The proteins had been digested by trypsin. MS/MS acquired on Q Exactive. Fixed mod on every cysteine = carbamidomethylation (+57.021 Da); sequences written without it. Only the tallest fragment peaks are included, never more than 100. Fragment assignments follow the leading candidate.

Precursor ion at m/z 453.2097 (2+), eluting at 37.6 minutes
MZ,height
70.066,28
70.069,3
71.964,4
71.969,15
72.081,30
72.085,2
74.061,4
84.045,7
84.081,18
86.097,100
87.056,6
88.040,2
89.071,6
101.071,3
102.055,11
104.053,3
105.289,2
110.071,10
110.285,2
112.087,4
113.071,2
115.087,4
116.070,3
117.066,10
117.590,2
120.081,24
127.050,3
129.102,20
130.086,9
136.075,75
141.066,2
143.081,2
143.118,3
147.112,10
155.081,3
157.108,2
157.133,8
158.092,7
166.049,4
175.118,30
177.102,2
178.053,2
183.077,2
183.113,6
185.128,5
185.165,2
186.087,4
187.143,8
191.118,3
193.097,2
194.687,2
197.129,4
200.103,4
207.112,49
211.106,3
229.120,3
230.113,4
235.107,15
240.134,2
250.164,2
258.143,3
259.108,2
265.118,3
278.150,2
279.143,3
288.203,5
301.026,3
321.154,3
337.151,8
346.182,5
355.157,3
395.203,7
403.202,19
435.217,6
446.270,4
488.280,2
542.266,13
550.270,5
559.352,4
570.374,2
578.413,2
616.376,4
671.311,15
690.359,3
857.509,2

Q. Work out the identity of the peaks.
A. 84.045 = immonium E-H2O; 102.055 = immonium E; 112.087 = immonium R-NH3; 120.081 = immonium F; 136.075 = immonium Y; 157.108 = y1-H2O; 158.092 = y1-NH3; 175.118 = y1; 207.112 = a2; 235.107 = b2; 321.154 = y2-NH3; 395.203 = y3; 542.266 = y4; 671.311 = y5

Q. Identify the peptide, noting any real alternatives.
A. AYEFGYR - 0.95

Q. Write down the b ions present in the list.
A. b2.

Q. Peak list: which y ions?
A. y1, y3, y4 and y5.

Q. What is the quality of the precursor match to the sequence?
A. theoretical_mz=453.2112; error=-3.4 ppm.

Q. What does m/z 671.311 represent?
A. m/z 671.311, ion y5, the last 5 residues (EFGYR), charge 1+.